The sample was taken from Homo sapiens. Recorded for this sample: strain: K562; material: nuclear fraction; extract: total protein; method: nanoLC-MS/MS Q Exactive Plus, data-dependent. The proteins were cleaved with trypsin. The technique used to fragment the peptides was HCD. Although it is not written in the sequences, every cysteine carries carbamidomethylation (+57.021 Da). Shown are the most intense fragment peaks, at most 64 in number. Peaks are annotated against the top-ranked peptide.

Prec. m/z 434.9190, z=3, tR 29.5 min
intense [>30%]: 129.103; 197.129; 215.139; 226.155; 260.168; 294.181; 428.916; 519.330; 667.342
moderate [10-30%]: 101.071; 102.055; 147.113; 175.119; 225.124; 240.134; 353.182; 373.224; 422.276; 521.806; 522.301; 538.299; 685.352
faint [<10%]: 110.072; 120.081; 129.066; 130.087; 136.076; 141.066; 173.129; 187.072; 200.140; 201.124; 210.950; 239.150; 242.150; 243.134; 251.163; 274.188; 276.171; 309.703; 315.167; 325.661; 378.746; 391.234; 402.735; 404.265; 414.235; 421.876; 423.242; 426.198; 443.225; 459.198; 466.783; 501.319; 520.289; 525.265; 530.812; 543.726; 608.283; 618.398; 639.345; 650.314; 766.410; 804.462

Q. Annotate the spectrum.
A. 147.113 is y1 +K | 294.181 is y2 +F | 422.276 is y3 +K | 519.330 is y4 +P | 260.168 is y4^2 | 618.398 is y5 +V | 309.703 is y5^2 | 804.462 is y7 +GE | 402.735 is y7^2 | 466.783 is y8^2 +K | 530.812 is y9^2 +Q | 243.134 is b2 +EL | 685.352 is b6 | 129.103 is y1-H2O | 130.087 is y1-NH3 | 276.171 is y2-H2O | 404.265 is y3-H2O | 501.319 is y4-H2O | 521.806 is y9-H2O^2 | 522.301 is y9-NH3^2 | 225.124 is b2-H2O | 353.182 is b3-H2O | 538.299 is b5-H2O | 667.342 is b6-H2O | 766.410 is b7-H2O | 102.055 is a1 | 215.139 is a2 | 428.916 is parent-H2O^3 | 187.072 is int GE | 197.129 is int VP | 226.155 is int PK | 242.150 is int LQ | 315.167 is int KGE | 373.224 is int PKF | 414.235 is int KGEV | 443.225 is int QKGE | 101.071 is Q immonium | 120.081 is F immonium

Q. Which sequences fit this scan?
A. ELQKGEVPKFK, probability 0.99

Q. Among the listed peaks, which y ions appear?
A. y1, y2, y3, y4, y5, y7, y8 and y9.

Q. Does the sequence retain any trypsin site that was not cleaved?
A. The missed-cleavage count is 2, with no cut after K4 and K9.

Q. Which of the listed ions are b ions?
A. b2 and b6.